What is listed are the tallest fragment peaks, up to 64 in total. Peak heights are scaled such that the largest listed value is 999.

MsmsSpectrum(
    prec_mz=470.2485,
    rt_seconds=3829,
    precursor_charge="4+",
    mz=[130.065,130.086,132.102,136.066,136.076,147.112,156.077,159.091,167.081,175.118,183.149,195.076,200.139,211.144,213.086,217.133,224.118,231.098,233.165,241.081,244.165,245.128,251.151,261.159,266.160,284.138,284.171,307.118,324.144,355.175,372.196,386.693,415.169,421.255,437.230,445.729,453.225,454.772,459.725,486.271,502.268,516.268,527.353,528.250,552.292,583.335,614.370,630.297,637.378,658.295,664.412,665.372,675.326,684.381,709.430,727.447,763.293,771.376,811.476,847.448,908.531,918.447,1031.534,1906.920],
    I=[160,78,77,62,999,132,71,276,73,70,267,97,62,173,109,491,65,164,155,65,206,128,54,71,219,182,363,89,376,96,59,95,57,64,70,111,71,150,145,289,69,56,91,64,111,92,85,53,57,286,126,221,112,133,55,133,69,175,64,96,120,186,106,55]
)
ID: DKNYHIFIYTLWHK
Estimated confidence: 99%
Modifications: none
Formula: C92H128N22O21
Monoisotopic mass: 1876.9624 Da
Precursor mass error: +1.3 ppm
Matched intensity: 39%
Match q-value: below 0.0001
Source protein: Ribonuclease A-domain domain-containing protein (JEQ12_017975, A0A6P3TU87)
Location: 62-75
Taxon: Ovis aries
Neutral mass: 1876.965 Da
Order not shown by the fragments: D1-H5, L11-W12
Annotation: 130.086 y1-NH3, 136.076 imm(Y), 147.112 y1, 159.091 imm(W), 266.160 y2-H2O, 284.171 y2, 415.169 internal NYH, 437.230 internal LWH, 453.225 y3-NH3, 459.725 b7(2+), 516.268 b8(2+), 583.335 y4, 630.297 a5, 658.295 b5, 684.381 y5, 771.376 b6, 847.448 y6, 918.447 b7, 1031.534 b8

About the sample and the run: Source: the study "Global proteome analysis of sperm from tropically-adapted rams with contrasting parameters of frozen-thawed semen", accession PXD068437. This sample is of Ovis aries origin. Conditions of this sample: strain: hair sheep. For digestion, trypsin was used. Mass spectrometer used: Q Exactive Plus.